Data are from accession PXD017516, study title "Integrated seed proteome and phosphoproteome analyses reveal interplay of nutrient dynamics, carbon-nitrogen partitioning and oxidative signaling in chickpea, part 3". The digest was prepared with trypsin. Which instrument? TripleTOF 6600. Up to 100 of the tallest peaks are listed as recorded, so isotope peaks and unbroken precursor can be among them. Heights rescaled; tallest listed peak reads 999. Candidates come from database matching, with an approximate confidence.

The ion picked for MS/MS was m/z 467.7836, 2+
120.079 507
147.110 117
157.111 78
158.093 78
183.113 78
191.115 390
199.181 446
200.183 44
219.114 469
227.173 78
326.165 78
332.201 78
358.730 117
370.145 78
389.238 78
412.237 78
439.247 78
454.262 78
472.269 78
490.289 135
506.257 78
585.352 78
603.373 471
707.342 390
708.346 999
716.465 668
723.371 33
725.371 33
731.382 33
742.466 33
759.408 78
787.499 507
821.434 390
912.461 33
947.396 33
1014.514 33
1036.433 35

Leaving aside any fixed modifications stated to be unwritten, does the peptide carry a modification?
No, none to report.

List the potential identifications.
FALLETIK
Chance of being right: 98%

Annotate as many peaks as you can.
716.465 is y6 | 120.079 is immonium F | 787.499 is y7 | 603.373 is y5 | 219.114 is b2 | 191.115 is a2 | 490.289 is y4 | 147.110 is y1 | 358.730 is y6(2+) | 332.201 is b3 | 472.269 is y4-H2O | 585.352 is y5-H2O

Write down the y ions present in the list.
y1, y4, y5, y6 and y7.